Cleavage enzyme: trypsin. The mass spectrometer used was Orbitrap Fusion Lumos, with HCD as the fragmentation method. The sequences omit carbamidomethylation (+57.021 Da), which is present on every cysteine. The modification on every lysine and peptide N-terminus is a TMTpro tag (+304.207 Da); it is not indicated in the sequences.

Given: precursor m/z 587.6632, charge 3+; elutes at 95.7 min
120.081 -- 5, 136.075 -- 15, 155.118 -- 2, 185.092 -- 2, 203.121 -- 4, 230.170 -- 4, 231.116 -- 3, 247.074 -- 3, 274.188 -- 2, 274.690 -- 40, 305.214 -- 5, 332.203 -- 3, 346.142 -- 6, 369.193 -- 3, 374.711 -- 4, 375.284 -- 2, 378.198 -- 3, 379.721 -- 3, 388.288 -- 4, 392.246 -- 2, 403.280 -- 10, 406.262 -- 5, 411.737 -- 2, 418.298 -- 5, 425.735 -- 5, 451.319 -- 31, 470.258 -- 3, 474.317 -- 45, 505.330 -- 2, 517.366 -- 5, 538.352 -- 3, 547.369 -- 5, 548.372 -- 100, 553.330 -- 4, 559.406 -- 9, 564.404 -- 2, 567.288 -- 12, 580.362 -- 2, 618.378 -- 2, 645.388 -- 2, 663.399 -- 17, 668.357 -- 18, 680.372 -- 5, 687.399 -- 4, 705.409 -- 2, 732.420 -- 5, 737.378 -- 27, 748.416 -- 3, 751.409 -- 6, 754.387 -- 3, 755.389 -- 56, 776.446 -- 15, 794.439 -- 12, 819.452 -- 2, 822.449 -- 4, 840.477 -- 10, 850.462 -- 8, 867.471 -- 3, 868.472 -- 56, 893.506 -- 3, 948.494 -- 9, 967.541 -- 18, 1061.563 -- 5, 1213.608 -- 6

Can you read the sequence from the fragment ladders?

With m/z 587.6632 and charge 3+, the precursor has a neutral mass of 1759.968 Da.

Take water plus a proton (19.018) as the start and read the y series from the C-terminus:
y1 451.319: +432.301 = K(+304.21)
y2 548.372: +97.053 = P
y3 663.399: +115.027 = D
y4 794.439: +131.040 = M
y5 893.506: +99.067 = V
From the last y ion to the intact peptide (MH+): 867.47 = an unresolved gap

b ions in order from the N-terminus, measured from a proton (1.007):
b1 406.262: +405.255 = T with the terminal +304.21
b2 553.330: +147.068 = F
b3 668.357: +115.027 = D
b4 755.389: +87.032 = S
b5 868.472: +113.083 = L/I
b6 967.541: +99.069 = V
b8 1213.608: +246.067 = a gap consistent with D + M
Last b ion to MH+ minus water: 529.36 = a gap consistent with K(+304.21) + P

The sequence assigned to this spectrum is TFDSIVMDPK, and its computed mass is 1759.968 Da. Note that the steps do not separate L from I.

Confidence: very strong
Assignments:
ion	m/z
y2	548.372
b4	755.389
b5	868.472
y2++	274.690
y1	451.319
b4-H2O	737.378
b6	967.541
b3	668.357
y3	663.399
y4	794.439
a5	840.477
b5-H2O	850.462
internal VMD	346.142
b8	1213.608
tag ion	305.214
b1	406.262
F immonium	120.081
internal VM-CO	203.121
b2	553.330
y5	893.506
y3++	332.203
internal MD	247.074
internal VM	231.116
y3-H2O	645.388